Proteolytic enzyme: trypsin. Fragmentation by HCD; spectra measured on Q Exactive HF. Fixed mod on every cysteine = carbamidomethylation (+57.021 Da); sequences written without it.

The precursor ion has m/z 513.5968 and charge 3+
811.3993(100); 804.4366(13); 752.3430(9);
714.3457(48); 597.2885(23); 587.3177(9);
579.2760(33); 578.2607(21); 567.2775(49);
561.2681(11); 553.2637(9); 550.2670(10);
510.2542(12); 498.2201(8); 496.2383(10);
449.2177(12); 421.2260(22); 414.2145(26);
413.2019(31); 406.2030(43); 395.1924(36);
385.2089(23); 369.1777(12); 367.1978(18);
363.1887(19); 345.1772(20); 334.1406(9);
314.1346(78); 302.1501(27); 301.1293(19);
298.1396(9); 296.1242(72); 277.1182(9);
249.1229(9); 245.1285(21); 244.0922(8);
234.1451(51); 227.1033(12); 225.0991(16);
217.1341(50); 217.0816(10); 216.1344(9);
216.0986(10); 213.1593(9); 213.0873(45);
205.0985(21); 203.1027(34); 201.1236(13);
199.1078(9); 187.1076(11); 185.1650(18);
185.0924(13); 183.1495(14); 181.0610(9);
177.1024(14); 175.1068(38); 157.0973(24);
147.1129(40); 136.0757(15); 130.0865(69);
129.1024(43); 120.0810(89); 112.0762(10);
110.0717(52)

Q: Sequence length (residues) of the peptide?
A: 14 amino acid residues.

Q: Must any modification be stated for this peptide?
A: The answer is no.

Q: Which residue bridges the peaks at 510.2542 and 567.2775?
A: Delta = 57.0233; match: glycine (G) (residue mass 57.0215).

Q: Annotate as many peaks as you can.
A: y1 147.1129, y2 234.1451, y3 363.1887, y4 510.2542, y5 567.2775, y6 714.3457, y7 811.3993, y7(2+) 406.2030, b2 203.1027, y1-H2O 129.1024, y1-NH3 130.0865, y2-H2O 216.1344, y3-H2O 345.1772, b2-H2O 185.0924, b5-H2O 498.2201, b6-H2O 597.2885, a2 175.1068, FG-CO internal 177.1024, VI-CO internal 185.1650, TP internal 199.1078, TV internal 201.1236, FG internal 205.0985, PD internal 213.0873, VI internal 213.1593, DT internal 217.0816, PF-CO internal 217.1341, PF internal 245.1285, FE-CO internal 249.1229, FE internal 277.1182, TPD-H2O internal 296.1242, PFG internal 302.1501, TPD internal 314.1346, GFE internal 334.1406, PDTV internal 413.2019, PFGF internal 449.2177, PFGFE internal 578.2607, F immonium 120.0810

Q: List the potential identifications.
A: TTPDTVIPFGFESK
Confidence: 99%

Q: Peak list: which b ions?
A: b2.

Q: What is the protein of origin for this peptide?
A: Small ribosomal subunit protein eS24 (rps-24, Q1XFY9, Caenorhabditis elegans), residues 50 to 63.

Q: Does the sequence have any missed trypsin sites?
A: None.

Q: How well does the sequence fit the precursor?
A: Taking 513.5961 as the calculated m/z, the error equals +1.4 ppm.